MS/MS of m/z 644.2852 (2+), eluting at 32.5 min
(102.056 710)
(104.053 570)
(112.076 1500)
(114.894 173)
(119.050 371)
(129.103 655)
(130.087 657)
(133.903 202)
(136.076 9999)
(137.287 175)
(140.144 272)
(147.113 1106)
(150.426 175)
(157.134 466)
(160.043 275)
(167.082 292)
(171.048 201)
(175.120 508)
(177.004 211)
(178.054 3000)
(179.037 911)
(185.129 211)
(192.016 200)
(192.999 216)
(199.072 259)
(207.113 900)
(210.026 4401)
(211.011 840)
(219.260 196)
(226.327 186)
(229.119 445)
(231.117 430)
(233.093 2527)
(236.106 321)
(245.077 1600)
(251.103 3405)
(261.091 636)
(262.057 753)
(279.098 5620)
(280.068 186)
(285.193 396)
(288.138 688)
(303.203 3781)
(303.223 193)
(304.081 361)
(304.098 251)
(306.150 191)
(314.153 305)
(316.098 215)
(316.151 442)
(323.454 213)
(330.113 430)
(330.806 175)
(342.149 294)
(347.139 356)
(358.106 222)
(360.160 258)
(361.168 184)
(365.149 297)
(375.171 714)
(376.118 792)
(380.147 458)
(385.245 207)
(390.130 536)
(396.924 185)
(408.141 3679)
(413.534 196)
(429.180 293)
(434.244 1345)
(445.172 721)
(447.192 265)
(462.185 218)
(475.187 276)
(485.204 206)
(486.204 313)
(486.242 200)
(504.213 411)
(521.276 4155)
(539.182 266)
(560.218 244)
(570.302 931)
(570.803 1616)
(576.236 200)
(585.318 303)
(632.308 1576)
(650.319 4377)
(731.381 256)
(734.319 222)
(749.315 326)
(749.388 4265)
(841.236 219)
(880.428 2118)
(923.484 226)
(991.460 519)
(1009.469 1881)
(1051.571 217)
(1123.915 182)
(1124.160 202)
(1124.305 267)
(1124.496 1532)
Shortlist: {"YDEMVESMK[Formyl]K": "highly likely"}
PTMs: formylation on K9; Monoisotopic mass: 1286.5523 Da; Error: +2.8 ppm; Explained intensity: 67%; Bonds covered: 9 of 9; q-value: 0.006; Protein match: 14-3-3 protein epsilon (YWHAE, P62258); Species: Homo sapiens; Stretches of unproven order: none
Peak annotations:
immonium E	102.06
immonium M	104.05
y1-H2O	129.10
y1-NH3	130.09
immonium Y	136.08
y1	147.11
internal-VE	229.12
internal-MV	231.12
internal-DE	245.08
a2	251.10
b2-H2O	261.09
b2	279.10
y2-H2O	285.19
internal-MK[Formyl]	288.14
y2	303.20
internal-VES	316.15
internal-EMV-H2O	342.15
internal-DEM-H2O	358.11
internal-EMV	360.16
internal-SMK[Formyl]	375.17
internal-DEM	376.12
a3	380.15
b3-H2O	390.13
b3	408.14
y3	434.24
internal-MVES	447.19
internal-DEMV	475.19
internal-ESMK[Formyl]	504.21
y4	521.28
b4	539.18
y5-H2O	632.31
y5	650.32
y6-H2O	731.38
y6	749.39
y7	880.43
y8-H2O	991.46
y8	1009.47
y9	1124.50

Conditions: Biological source: Homo sapiens. Experimental condition: strain: SK-LMS-1; material: cell lysate; genotype: HDAC4-GFP expression; treatment: HDAC4-GFP pull-down (GFP-Trap beads); extract: immunoprecipitate, in-gel trypsin digest; method: nano LC-MS/MS, Top20 data-dependent acquisition. The proteins underwent trypsin digestion. Fragmentation technique: HCD.